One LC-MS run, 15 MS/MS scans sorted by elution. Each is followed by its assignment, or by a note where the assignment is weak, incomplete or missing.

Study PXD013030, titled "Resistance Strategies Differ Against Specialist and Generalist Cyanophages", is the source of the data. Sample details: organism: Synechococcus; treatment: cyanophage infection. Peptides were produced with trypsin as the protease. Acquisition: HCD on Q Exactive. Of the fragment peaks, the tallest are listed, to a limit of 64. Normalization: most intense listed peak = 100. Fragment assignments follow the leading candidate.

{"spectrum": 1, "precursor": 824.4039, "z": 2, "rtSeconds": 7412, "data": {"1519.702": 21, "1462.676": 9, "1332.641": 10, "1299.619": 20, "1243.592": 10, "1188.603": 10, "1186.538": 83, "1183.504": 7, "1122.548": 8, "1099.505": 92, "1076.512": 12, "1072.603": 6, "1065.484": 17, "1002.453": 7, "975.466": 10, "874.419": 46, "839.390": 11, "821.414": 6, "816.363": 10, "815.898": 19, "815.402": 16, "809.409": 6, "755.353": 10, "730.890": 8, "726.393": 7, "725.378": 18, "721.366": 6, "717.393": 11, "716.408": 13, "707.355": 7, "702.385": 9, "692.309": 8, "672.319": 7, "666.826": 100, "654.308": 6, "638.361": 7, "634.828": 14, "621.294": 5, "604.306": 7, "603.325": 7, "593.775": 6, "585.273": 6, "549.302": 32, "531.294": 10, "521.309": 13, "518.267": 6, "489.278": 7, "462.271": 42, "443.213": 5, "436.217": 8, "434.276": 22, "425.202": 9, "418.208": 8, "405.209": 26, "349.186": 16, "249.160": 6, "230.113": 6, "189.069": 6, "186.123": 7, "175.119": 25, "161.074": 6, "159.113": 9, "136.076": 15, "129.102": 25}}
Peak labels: 136.076 [imm(Y)]; 175.119 [y1]; 186.123 [b2]; 349.186 [b3]; 405.209 [y3]; 434.276 [a4]; 462.271 [b4]; 521.309 [a5]; 531.294 [b5-H2O]; 549.302 [b5]; 593.775 [y10(2+)]; 809.409 [b7]; 815.402 [parent-H2O(2+)]; 815.898 [parent-NH3(2+)]; 839.390 [y7]; 1002.453 [y8]; 1099.505 [y9]; 1186.538 [y10]; 1243.592 [b11]; 1299.619 [y11]; 1462.676 [y12]; 1519.702 [y13]
Possible identities:
- KGYISPYFATDTER	very high, 99%
Theoretical neutral mass: 1646.7940 Da; Precursor error: -0.5 ppm

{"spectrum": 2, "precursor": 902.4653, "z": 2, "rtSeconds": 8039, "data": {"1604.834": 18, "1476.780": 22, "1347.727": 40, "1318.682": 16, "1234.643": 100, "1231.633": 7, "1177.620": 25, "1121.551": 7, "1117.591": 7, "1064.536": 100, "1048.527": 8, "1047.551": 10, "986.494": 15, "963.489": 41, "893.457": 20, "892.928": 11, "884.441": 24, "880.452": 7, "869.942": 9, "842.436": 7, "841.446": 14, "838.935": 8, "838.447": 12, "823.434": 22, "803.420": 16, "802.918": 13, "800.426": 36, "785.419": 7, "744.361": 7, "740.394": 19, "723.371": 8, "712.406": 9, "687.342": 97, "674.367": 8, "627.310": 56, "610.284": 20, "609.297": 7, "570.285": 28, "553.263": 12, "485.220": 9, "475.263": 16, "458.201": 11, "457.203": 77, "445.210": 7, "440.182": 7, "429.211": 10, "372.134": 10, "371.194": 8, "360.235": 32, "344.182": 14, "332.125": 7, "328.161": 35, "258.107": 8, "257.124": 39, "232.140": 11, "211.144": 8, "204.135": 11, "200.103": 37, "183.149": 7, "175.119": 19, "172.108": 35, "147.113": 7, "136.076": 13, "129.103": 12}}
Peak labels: 136.076 [imm(Y)]; 172.108 [a2]; 175.119 [y1]; 183.149 [internal LP-CO]; 200.103 [b2]; 211.144 [internal LP]; 232.140 [y2]; 257.124 [b3]; 258.107 [internal GAE]; 328.161 [b4]; 360.235 [y3]; 371.194 [internal GAEL]; 429.211 [a5]; 457.203 [b5]; 475.263 [y4]; 570.285 [b6]; 609.297 [b7-H2O]; 627.310 [b7]; 674.367 [y12(2+)]; 687.342 [y6]; 740.394 [b8]; 800.426 [y7]; 802.918 [y15(2+)]; 803.420 [y15(2+)+i]; 823.434 [b9-H2O]; 841.446 [b9]; 893.457 [parent-H2O(2+)]; 963.489 [y8]; 986.494 [b10-H2O]; 1064.536 [y9]; 1117.591 [b11]; 1177.620 [y10]; 1234.643 [y11]; 1347.727 [y12]; 1476.780 [y13]; 1604.834 [y15]
Possible identities:
- [+57.0215]-AAGAELGITYLPDDKGR	low, 55%

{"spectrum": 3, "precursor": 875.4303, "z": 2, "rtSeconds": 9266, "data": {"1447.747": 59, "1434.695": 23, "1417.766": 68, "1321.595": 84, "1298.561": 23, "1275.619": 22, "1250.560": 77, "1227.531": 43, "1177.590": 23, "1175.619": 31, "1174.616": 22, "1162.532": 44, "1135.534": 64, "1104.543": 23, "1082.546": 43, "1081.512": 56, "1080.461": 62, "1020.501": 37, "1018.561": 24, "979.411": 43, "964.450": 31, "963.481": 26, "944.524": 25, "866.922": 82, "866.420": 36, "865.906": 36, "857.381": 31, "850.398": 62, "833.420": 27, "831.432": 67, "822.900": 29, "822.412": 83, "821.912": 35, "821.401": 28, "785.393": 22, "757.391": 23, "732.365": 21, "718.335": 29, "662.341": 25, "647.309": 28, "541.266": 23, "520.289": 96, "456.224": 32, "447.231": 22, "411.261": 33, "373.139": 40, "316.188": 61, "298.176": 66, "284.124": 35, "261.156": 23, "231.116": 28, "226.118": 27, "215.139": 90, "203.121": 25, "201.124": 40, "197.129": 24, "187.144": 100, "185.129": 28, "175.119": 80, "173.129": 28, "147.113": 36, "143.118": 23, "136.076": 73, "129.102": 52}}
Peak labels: 129.102 [y1-H2O]; 147.113 [y1]; 187.144 [a2]; 197.129 [b2-H2O]; 215.139 [b2]; 298.176 [b3-H2O]; 316.188 [b3]; 411.261 [b4-H2O]; 662.341 [y6]; 850.398 [y8]; 866.420 [parent-H2O(2+)]; 866.922 [parent-NH3(2+)]; 963.481 [y9]; 1020.501 [y10]; 1135.534 [y11]; 1250.560 [y12]; 1321.595 [y13]; 1434.695 [y14]
Possible identities:
- TLTIADN[+0.9840]GIGMTADEVK	very high, 99%
Theoretical neutral mass: 1748.8502 Da; Precursor error: -2.4 ppm

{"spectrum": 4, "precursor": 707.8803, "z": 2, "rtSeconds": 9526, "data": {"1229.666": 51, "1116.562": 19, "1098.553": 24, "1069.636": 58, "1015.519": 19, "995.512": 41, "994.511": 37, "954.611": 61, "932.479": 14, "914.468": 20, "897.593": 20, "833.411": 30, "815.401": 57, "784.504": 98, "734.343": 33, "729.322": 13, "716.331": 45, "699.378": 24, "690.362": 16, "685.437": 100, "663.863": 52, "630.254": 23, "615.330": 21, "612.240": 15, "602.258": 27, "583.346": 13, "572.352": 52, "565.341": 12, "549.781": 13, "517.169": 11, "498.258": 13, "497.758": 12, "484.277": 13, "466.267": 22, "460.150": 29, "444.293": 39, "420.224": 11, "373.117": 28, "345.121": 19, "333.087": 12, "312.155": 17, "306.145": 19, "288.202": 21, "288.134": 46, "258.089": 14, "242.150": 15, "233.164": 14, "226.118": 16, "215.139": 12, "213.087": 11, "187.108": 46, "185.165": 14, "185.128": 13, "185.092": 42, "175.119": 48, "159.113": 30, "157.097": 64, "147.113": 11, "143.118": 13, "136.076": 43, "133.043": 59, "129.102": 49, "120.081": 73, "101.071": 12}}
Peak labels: 101.071 [imm(Q)]; 133.043 [imm(C(cam))]; 157.097 [a2]; 175.119 [y1]; 185.092 [b2]; 242.150 [internal IQ]; 258.089 [internal PC[+57.0215]]; 288.202 [y2]; 333.087 [internal C[+57.0215]DG]; 345.121 [b3]; 373.117 [internal PC[+57.0215]D]; 444.293 [y4]; 460.150 [b4]; 517.169 [b5]; 572.352 [y5]; 602.258 [a6]; 612.240 [b6-H2O]; 630.254 [b6]; 663.863 [y12(2+)]; 685.437 [y6]; 729.322 [b7]; 784.504 [y7]; 897.593 [y8]; 954.611 [y9]; 1069.636 [y10]; 1229.666 [y11]
Possible identities:
- SPC[+57.0215]DGLVIQGVLR as its M+1 isotope	very high, 99%
Theoretical neutral mass: 1412.7446 Da

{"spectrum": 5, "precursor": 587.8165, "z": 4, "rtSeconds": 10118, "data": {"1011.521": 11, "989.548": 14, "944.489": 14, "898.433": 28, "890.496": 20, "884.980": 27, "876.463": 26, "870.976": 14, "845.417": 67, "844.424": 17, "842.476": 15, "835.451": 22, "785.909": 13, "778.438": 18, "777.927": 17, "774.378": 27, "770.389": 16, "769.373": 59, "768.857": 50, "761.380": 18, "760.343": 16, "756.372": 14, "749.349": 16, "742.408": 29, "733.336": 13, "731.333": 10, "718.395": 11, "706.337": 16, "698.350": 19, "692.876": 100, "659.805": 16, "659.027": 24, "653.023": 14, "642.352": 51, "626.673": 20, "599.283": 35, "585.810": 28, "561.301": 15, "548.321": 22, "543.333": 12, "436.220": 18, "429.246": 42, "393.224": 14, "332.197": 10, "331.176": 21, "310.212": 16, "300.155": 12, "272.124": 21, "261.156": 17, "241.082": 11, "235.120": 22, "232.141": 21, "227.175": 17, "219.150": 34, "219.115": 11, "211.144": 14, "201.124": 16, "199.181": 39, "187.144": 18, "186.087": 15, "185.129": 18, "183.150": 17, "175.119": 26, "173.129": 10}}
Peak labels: 186.087 [internal AGG]; 241.082 [b2-H2O]; 261.156 [y3]; 332.197 [y4]; 429.246 [y5]; 585.810 [y11(2+)]; 626.673 [y18(3+)]; 642.352 [y12(2+)]; 659.027 [y19(3+)]; 692.876 [y13(2+)]; 742.408 [y14(2+)]; 774.378 [b7-H2O]; 777.927 [y15(2+)]; 845.417 [b8-H2O]; 870.976 [y17(2+)]; 944.489 [b9-H2O]
Possible identities:
- EEIPHSVAVTIDRVEELPAGGK as its M+2 isotope	very high, 99%
Theoretical neutral mass: 2345.2227 Da

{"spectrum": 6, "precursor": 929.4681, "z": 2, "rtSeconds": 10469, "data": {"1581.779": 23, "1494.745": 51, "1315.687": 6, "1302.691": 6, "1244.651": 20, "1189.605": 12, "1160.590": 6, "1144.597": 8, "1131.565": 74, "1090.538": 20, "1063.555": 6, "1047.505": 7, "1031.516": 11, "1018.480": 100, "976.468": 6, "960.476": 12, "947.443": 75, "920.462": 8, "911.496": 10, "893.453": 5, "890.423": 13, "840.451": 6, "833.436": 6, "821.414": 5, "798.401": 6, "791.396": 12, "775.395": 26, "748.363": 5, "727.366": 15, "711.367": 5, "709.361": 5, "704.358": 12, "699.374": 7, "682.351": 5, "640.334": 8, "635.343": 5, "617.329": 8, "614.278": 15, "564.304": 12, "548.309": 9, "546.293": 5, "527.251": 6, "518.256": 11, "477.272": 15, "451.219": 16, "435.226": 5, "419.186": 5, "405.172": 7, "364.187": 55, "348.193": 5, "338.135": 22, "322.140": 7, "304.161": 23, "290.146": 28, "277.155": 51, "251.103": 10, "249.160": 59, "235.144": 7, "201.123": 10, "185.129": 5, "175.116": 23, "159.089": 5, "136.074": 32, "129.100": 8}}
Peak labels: 136.074 [imm(Y)]; 175.116 [y1]; 304.161 [y2]; 322.140 [b3]; 419.186 [y3]; 821.414 [b8-H2O]; 833.436 [y7]; 920.462 [parent-H2O(2+)]; 1090.538 [y10]; 1189.605 [y11]; 1302.691 [y12]
Possible identities:
- YASYALVAADSTILN[+0.9840]ER	high, 85%
Theoretical neutral mass: 1856.9156 Da; Precursor error: +3.2 ppm

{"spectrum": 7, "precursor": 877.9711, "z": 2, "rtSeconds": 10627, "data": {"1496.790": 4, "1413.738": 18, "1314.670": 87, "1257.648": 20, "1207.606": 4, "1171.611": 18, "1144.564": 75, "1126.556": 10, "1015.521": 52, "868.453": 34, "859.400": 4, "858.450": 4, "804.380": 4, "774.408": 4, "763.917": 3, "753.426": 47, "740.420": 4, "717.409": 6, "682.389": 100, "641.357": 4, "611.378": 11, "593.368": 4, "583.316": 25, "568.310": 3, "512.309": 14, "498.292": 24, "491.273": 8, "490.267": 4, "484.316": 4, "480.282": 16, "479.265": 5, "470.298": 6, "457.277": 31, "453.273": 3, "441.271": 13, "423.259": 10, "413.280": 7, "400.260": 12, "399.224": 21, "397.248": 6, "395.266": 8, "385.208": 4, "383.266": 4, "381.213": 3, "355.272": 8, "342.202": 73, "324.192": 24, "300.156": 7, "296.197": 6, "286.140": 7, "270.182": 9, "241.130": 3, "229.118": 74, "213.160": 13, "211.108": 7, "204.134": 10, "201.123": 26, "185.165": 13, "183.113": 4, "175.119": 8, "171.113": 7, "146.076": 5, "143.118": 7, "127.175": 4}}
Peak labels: no assignments
Possible identities: no confident match

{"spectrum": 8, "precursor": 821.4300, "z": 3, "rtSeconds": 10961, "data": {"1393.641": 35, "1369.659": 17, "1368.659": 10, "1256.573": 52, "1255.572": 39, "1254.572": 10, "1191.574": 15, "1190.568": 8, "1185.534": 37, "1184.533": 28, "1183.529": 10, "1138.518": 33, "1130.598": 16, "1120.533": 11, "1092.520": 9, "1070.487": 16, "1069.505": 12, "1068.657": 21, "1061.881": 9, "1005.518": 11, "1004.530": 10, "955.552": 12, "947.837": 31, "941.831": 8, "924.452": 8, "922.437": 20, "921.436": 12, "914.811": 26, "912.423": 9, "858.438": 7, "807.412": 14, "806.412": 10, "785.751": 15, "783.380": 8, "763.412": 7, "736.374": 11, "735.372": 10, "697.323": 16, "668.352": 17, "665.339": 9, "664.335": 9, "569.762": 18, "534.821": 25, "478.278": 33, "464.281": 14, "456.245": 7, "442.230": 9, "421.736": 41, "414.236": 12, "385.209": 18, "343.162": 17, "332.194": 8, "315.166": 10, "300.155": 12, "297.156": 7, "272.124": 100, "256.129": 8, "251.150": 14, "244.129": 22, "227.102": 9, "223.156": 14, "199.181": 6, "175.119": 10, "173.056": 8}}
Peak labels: 175.119 [y1]; 223.156 [a2]; 251.150 [b2]; 256.129 [internal PGT]; 421.736 [b8(2+)]; 478.278 [b4]; 534.821 [b10(2+)]; 569.762 [y10(2+)]; 668.352 [y6]; 697.323 [y13(2+)]; 783.380 [y7]; 912.423 [y8]; 955.552 [b9]; 1138.518 [y10]; 1393.641 [y13]
Possible identities:
- HILNLGHGILPGTPEEN[+0.9840]GAAFFR as its M+1 isotope	moderate, 70%

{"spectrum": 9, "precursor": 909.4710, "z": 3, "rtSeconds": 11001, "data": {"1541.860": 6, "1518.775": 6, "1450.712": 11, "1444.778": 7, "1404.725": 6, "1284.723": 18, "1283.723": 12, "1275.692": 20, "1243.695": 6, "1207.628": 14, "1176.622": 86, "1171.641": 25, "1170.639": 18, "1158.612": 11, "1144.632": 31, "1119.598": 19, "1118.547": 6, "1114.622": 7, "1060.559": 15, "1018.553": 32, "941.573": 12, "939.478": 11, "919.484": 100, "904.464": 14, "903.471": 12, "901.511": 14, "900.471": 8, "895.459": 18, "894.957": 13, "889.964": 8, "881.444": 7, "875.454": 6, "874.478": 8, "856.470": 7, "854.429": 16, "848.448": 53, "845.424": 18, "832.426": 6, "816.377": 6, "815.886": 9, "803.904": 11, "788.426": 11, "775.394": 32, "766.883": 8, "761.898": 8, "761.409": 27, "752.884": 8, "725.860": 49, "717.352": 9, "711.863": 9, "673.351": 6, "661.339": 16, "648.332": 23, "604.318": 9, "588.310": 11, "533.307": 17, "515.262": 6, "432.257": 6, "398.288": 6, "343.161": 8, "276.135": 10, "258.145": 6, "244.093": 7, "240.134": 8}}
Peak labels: 240.134 [internal VGT-H2O]; 244.093 [internal NE]; 258.145 [internal VGT]; 343.161 [internal NEV]; 398.288 [b3]; 432.257 [y4]; 533.307 [y5]; 604.318 [b9(2+)]; 648.332 [y6]; 661.339 [b10(2+)]; 717.352 [b11-NH3(2+)]; 725.860 [b11(2+)]; 761.409 [y7]; 766.883 [b12-NH3(2+)]; 775.394 [b12(2+)]; 803.904 [b13(2+)]; 845.424 [b14-H2O(2+)]; 848.448 [y8]; 854.429 [b14(2+)]; 856.470 [b7-H2O]; 874.478 [b7]; 894.957 [b15-H2O(2+)]; 895.459 [b15-H2O(2+)+i]; 919.484 [y9]; 939.478 [b16(2+)]; 1018.553 [y10]; 1060.559 [b8]; 1119.598 [y11]; 1158.612 [y12-H2O]; 1176.622 [y12]; 1207.628 [b9]; 1275.692 [y13]; 1404.725 [y14]; 1450.712 [b11]; 1518.775 [y15]
Possible identities:
- IKRPESYWFNEVGTVASIDTSGIR as its M+1 isotope	very high, 99%
Theoretical neutral mass: 2724.3871 Da

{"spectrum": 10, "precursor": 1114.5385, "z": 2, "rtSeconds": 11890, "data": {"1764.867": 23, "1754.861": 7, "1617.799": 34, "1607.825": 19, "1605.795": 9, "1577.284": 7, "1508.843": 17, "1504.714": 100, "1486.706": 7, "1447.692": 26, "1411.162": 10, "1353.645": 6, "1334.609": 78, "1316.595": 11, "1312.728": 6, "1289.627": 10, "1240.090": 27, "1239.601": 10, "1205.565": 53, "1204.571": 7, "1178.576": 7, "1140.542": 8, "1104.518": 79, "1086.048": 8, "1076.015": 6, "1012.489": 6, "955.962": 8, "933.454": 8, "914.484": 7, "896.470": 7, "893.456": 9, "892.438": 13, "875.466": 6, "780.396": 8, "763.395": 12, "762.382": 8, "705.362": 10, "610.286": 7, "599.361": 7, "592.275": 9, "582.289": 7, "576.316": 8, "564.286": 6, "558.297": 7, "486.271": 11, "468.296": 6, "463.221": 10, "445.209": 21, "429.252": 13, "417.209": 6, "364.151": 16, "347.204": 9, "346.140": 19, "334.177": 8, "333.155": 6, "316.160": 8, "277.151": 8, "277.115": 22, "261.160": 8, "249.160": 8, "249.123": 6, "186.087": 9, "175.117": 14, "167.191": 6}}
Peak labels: 175.117 [y1]; 249.123 [a2]; 261.160 [internal FL]; 277.115 [b2]; 334.177 [internal SVF]; 346.140 [b3-H2O]; 347.204 [y3]; 364.151 [b3]; 445.209 [b4-H2O]; 463.221 [b4]; 582.289 [a5]; 592.275 [b5-H2O]; 610.286 [b5]; 705.362 [b6-H2O]; 762.382 [b7-H2O]; 763.395 [y7]; 780.396 [b7]; 875.466 [b8-H2O]; 892.438 [y8]; 1104.518 [y10]; 1205.565 [y11]; 1316.595 [y12-H2O]; 1334.609 [y12]; 1447.692 [y13]; 1486.706 [y14-H2O]; 1504.714 [y14]; 1617.799 [y15]; 1764.867 [y16]
Possible identities:
- FESVFLGIETPDESSLETAR as its M+1 isotope	high, 90%
Theoretical neutral mass: 2226.0692 Da

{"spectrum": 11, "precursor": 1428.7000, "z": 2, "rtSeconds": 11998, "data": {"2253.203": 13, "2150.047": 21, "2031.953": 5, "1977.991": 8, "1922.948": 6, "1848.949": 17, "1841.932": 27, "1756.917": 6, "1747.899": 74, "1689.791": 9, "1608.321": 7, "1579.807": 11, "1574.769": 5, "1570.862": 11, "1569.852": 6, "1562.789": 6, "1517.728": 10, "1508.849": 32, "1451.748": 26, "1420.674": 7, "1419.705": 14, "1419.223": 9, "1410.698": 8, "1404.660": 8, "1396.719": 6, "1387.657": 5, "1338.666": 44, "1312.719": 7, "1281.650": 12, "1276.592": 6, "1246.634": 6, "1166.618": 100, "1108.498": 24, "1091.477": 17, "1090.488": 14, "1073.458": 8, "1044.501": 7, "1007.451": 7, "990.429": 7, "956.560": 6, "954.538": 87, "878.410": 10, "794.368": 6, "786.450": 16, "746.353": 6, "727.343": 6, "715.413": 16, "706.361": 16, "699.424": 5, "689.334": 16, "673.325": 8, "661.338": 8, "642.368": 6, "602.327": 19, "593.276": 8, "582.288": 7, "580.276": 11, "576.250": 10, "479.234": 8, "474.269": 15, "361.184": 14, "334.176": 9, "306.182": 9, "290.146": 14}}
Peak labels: 290.146 [y2]; 361.184 [y3]; 474.269 [y4]; 479.234 [b4]; 576.250 [b5-NH3]; 582.288 [internal PAQLGD]; 593.276 [b5]; 602.327 [y5]; 689.334 [b6-NH3]; 706.361 [b6]; 715.413 [y6]; 746.353 [b7-NH3]; 786.450 [y7]; 878.410 [b8]; 954.538 [y9]; 990.429 [b9-NH3]; 1007.451 [b9]; 1044.501 [b10-CH4SO]; 1090.488 [b10-H2O]; 1091.477 [b10-NH3]; 1108.498 [b10]; 1166.618 [y11]; 1276.592 [b12]; 1281.650 [y12]; 1338.666 [y13]; 1404.660 [b13]; 1451.748 [y14]; 1517.728 [b14]; 1562.789 [y15-NH3]; 1574.769 [b15]; 1579.807 [y15]; 1689.791 [b16]; 1747.899 [y17]; 1848.949 [y18]; 1977.991 [y19]; 2150.047 [y21]
Possible identities:
- FALM[+15.9949]NLGDETPAQLGDPDPAALQLADR as its M+1 isotope	very high, 99%
Theoretical neutral mass: 2854.3807 Da

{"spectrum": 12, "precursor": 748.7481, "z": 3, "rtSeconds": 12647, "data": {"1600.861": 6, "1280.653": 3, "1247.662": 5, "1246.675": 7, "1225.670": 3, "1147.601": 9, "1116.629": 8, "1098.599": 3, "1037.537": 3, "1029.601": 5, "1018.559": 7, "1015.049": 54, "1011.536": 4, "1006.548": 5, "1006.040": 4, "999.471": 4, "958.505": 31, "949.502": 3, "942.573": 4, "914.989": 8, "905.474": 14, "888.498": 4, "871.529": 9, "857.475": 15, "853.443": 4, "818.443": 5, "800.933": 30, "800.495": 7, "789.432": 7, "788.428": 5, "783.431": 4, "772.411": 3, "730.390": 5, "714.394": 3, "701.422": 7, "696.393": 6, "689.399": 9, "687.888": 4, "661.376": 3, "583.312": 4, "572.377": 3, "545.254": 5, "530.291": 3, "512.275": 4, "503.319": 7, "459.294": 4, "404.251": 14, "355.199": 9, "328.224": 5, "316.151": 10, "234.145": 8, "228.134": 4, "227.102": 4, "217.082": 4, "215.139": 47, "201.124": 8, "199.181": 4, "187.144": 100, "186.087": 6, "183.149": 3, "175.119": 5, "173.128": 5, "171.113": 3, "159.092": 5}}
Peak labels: 159.092 [imm(W)]; 171.113 [internal GL]; 173.128 [internal IS-CO]; 187.144 [a2]; 201.124 [internal IS]; 215.139 [b2]; 217.082 [internal SE]; 227.102 [internal PE]; 234.145 [y2]; 316.151 [internal ISD]; 328.224 [b3]; 355.199 [internal PEK]; 404.251 [y4]; 503.319 [y5]; 512.275 [b5-H2O]; 583.312 [internal PEKVE]; 687.888 [y12(2+)]; 689.399 [y6]; 696.393 [internal PEKVEL]; 800.933 [y14(2+)]; 818.443 [y7]; 857.475 [y15(2+)]; 905.474 [y8]; 914.989 [y16(2+)]; 949.502 [y17-H2O(2+)]; 958.505 [y17(2+)]; 1006.040 [y18-H2O(2+)]; 1006.548 [y18-H2O(2+)+i]; 1015.049 [y18(2+)]; 1018.559 [y9]; 1147.601 [y10]; 1225.670 [b11]; 1246.675 [y11]; 1600.861 [y14]
Possible identities:
- TIISDLPEKVELSEWVGLSK as its M+1 isotope	very high, 99%
Theoretical neutral mass: 2242.2097 Da

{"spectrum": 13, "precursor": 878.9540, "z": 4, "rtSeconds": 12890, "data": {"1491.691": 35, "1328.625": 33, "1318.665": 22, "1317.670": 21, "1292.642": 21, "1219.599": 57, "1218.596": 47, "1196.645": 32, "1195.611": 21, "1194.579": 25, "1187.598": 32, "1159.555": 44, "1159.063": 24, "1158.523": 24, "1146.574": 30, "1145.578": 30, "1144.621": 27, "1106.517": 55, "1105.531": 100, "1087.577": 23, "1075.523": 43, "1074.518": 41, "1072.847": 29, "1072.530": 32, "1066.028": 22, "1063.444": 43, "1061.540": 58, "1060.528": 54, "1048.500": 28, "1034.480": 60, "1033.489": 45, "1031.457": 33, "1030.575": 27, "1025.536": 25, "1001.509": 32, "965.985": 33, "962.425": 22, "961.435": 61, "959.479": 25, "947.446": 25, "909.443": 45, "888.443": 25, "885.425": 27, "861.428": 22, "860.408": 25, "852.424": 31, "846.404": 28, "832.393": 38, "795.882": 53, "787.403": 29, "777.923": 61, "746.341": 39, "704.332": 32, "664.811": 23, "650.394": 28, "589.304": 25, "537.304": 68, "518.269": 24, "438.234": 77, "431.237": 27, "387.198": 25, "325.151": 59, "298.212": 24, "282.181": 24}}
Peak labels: 298.212 [b3]; 387.198 [y3]; 664.811 [y11(2+)]; 746.341 [y12(2+)]; 795.882 [y13(2+)]; 852.424 [y14(2+)]; 909.443 [y15(2+)]; 965.985 [y16(2+)]; 1001.509 [y17(2+)]; 1025.536 [b10]; 1048.500 [y28(3+)]; 1066.028 [y18(2+)]; 1158.523 [y9]; 1159.063 [y20(2+)]; 1194.579 [y21(2+)]; 1328.625 [y11]; 1491.691 [y12]
Possible identities:
- VVVAC[+57.0215]PVKGDVAGEEALNIVYGINHDLYEPDR as its M+1 isotope	high, 90%
Theoretical neutral mass: 3510.7453 Da

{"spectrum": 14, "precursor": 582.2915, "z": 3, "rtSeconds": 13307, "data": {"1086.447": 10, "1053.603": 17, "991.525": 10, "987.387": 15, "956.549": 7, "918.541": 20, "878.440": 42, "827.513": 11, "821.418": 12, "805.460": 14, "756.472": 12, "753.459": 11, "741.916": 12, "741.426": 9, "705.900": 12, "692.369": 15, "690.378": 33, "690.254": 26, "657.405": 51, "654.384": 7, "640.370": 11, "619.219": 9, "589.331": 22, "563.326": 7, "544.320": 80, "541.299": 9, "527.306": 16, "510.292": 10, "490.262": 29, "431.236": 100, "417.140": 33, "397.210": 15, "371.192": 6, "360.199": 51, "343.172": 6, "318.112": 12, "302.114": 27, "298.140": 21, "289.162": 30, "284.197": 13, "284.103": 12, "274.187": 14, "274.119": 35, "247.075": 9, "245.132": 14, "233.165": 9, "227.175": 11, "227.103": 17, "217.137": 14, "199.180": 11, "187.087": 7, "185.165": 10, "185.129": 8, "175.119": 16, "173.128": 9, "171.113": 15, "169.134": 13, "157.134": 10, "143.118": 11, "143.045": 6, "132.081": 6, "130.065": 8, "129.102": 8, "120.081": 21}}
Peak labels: 143.118 [internal AV-CO]; 157.134 [internal LA-CO]; 171.113 [internal AV]; 175.119 [y1]; 185.129 [internal LA]; 199.180 [internal LL-CO]; 227.103 [internal PE]; 227.175 [internal LL]; 247.075 [internal DM]; 274.119 [a2]; 284.103 [b2-H2O]; 284.197 [internal AVL]; 289.162 [y3]; 298.140 [internal APE]; 302.114 [b2]; 318.112 [internal DMA]; 343.172 [y4-NH3]; 360.199 [y4]; 397.210 [internal PEAV]; 417.140 [b3]; 431.236 [y5]; 510.292 [internal PEAVL]; 527.306 [y11(2+)]; 544.320 [y6]; 619.219 [b5]; 657.405 [y7]; 690.254 [b6]; 756.472 [y8]; 827.513 [y9]; 956.549 [y10]; 987.387 [b9]; 1053.603 [y11]; 1086.447 [b10]
Possible identities:
- DWDMAAPEAVLLAAGGR as its M+2 isotope	very high, 99%
Theoretical neutral mass: 1741.8458 Da

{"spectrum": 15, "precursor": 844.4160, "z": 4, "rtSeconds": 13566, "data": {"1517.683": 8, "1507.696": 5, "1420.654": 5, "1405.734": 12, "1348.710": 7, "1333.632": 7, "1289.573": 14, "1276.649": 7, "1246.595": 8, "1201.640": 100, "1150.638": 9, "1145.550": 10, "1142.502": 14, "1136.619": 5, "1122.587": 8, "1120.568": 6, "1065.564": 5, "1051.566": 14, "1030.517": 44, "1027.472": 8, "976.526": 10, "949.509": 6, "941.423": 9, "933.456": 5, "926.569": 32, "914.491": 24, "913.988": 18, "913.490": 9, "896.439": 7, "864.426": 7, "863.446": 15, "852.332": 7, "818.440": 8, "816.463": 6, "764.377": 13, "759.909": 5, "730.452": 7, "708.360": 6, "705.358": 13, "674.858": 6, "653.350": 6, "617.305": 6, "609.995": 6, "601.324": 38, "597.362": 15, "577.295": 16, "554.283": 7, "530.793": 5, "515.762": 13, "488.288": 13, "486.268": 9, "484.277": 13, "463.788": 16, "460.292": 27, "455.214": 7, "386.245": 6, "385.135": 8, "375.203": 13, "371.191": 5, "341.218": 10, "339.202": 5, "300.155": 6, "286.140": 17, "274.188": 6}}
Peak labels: 274.188 [y2]; 300.155 [internal LAD]; 371.191 [b4]; 455.214 [internal PDIE]; 484.277 [b5]; 515.762 [y9(2+)]; 554.283 [internal PDIEV]; 577.295 [y5]; 597.362 [b6]; 653.350 [internal PDIEVV]; 705.358 [y6]; 818.440 [y7]; 933.456 [y8]; 941.423 [y17(2+)]; 1030.517 [y9]; 1051.566 [b10]; 1145.550 [y10]; 1150.638 [b11]; 1246.595 [y11]; 1333.632 [y12]; 1420.654 [y13]; 1507.696 [y14]
Possible identities:
- ALADLLPDIEVVAGDPYNSSSTDPDLQSSEVR as its M+1 isotope	very high, 98%
Theoretical neutral mass: 3372.6209 Da